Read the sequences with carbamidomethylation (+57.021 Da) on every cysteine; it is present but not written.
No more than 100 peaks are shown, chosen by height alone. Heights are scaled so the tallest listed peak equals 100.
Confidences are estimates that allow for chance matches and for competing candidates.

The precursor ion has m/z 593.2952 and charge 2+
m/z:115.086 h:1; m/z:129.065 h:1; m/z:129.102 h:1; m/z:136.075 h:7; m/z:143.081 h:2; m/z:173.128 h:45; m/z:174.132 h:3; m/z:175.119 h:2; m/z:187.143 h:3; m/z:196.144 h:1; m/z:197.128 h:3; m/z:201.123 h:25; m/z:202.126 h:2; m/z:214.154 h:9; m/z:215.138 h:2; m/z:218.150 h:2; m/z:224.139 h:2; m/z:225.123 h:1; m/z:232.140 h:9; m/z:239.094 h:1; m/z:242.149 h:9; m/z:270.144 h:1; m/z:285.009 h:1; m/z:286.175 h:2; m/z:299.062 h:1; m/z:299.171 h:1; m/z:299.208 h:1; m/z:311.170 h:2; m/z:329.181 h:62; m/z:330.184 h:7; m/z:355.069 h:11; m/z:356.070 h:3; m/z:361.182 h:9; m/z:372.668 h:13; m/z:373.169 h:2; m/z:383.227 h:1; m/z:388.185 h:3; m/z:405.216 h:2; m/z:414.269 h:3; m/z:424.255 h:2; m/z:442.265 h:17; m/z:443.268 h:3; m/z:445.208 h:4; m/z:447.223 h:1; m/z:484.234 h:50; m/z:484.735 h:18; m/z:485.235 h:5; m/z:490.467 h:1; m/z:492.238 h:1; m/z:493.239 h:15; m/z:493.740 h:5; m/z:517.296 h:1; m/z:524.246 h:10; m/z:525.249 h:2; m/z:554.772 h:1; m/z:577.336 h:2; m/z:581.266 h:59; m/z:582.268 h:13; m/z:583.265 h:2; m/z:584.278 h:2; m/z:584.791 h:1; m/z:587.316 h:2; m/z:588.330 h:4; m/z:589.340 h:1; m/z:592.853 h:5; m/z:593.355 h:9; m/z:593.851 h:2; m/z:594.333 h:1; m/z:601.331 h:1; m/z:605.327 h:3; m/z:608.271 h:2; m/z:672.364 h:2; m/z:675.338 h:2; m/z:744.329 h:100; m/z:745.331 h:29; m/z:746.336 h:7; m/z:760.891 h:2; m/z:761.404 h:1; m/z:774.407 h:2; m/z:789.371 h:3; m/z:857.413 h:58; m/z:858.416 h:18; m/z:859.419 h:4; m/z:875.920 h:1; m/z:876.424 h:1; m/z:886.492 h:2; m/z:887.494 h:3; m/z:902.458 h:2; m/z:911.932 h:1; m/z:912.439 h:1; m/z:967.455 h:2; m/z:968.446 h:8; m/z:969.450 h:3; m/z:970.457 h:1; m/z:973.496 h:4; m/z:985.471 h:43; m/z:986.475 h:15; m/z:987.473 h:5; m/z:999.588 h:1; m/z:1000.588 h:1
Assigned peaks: 175.119 y1; 232.140 y2; 361.182 y3; 524.246 y4; 581.266 y5; 744.329 y6; 372.668 y6++; 857.413 y7; 985.471 y8; 493.239 y8++; 201.123 b2; 329.181 b3; 442.265 b4; 605.327 b5; 967.455 y8-H2O; 968.446 y8-NH3; 484.234 y8-H2O++; 311.170 b3-H2O; 424.255 b4-H2O; 587.316 b5-H2O; 173.128 a2; 414.269 a4; 577.336 a5; 214.154 int IQ-CO; 242.149 int IQ; 136.075 Imm-Y; 174.132 a2 isotope; 202.126 b2 isotope; 330.184 b3 isotope; 373.169 y6++ isotope; 443.268 b4 isotope; 484.735 y8-H2O++ isotope; 485.235 y8-H2O++ 2nd isotope; 493.740 y8++ isotope; 525.249 y4 isotope; 582.268 y5 isotope; 745.331 y6 isotope; 746.336 y6 2nd isotope; 858.416 y7 isotope; 859.419 y7 2nd isotope; 969.450 y8-NH3 isotope; 970.457 y8-NH3 2nd isotope; 986.475 y8 isotope; 987.473 y8 2nd isotope
Top candidate: SIQIYGYEGR - 0.99
Bonds covered: 8 of 9; Stretches of unproven order: S1-I2

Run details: The sample analysed here came from Homo sapiens. For these spectra the fragmentation method was HCD.